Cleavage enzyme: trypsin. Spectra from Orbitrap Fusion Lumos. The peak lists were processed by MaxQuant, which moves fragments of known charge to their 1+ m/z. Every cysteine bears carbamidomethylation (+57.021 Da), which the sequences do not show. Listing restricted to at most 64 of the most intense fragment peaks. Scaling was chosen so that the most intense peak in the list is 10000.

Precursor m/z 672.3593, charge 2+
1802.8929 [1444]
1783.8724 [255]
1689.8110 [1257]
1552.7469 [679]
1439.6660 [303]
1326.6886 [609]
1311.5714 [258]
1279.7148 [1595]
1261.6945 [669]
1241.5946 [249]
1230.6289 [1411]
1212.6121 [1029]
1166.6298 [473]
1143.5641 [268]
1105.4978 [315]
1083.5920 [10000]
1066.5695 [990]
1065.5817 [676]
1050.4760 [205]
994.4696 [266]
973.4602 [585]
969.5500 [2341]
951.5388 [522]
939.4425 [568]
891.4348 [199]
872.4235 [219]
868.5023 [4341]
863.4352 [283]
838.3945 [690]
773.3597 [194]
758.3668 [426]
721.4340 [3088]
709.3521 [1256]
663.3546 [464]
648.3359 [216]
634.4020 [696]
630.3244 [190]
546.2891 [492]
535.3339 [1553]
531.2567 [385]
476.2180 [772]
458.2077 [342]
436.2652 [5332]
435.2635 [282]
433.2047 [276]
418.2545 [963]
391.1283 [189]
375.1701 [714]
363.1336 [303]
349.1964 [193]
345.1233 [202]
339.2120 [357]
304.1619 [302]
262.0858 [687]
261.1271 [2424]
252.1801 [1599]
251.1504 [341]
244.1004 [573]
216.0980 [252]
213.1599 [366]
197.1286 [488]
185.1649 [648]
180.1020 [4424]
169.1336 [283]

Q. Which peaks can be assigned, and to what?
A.
- 252.1801: y2 +PK[Label:13C(6)15N(2)]
- 339.2120: y3 +S
- 436.2652: y4 +P
- 535.3339: y5 +V
- 634.4020: y6 +V
- 721.4340: y7 +S
- 868.5023: y8 +F
- 969.5500: y9 +T
- 1083.5920: y10 +N
- 1230.6289: y11 +M[Oxidation]
- 261.1271: b2 +IM[Oxidation]
- 375.1701: b3 +N
- 476.2180: b4 +T
- 418.2545: y4-18
- 951.5388: y9-18
- 1065.5817: y10-18
- 1066.5695: y10-17
- 1166.6298: y11-64
- 1212.6121: y11-18
- 197.1286: b2-64
- 458.2077: b4-18
- 891.4348: b8-17
- 663.3546: precursor-18^2
- 216.0980: int. NT
- 262.0858: int. M[Oxidation]N
- 345.1233: int. M[Oxidation]NT-18
- 363.1336: int. M[Oxidation]NT

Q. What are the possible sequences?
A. IM[Oxidation]NTFSVVPSPK[Label:13C(6)15N(2)] [99%]